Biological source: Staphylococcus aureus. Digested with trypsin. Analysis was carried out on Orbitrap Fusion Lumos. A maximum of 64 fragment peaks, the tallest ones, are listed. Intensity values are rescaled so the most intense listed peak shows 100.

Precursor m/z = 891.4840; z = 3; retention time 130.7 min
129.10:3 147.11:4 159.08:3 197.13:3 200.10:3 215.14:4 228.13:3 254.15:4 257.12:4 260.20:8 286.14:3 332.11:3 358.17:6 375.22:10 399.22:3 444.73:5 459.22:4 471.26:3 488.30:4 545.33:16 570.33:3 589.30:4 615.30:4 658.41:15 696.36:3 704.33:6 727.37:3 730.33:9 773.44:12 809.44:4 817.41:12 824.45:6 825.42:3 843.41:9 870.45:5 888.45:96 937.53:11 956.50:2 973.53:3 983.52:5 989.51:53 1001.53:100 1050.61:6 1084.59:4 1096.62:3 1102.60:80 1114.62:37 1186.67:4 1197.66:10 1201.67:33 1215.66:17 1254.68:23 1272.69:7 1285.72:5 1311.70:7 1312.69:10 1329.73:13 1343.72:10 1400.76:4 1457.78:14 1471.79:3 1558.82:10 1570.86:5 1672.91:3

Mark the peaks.
147.11: y(1); 260.20: y(2); 375.22: y(3); 488.30: y(4); 545.33: y(5); 658.41: y(6); 773.44: y(7); 989.51: y(9); 1102.60: y(10); 1201.67: y(11); 1329.73: y(12); 1400.76: y(13); 1457.78: y(14); 1558.82: y(15); 589.30: b(5); 704.33: b(6); 817.41: b(7); 888.45: b(8); 444.73: b(8)^2+; 1001.53: b(9); 1114.62: b(10); 1215.66: b(11); 1272.69: b(12); 1343.72: b(13); 1471.79: b(14); 1570.86: b(15); 129.10: y(1)-H2O; 1084.59: y(10)-H2O; 1311.70: y(12)-H2O; 1312.69: y(12)-NH3; 824.45: b(8)-CH4SO; 870.45: b(8)-H2O; 937.53: b(9)-CH4SO; 983.52: b(9)-H2O; 1096.62: b(10)-H2O; 1197.66: b(11)-H2O; 1254.68: b(12)-H2O; 973.53: a(9); 159.08: TG internal; 197.13: LT-H2O internal; 200.10: AQ internal; 215.14: LT internal; 228.13: QV internal; 257.12: GAQ internal; 286.14: DLG internal; 332.11: TDD internal; 358.17: TGAQ internal; 399.22: DLGL internal

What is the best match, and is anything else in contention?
{"KAM[Oxidation]LEDLAILTGAQVITDDLGLDLK": "almost certain, 99%"}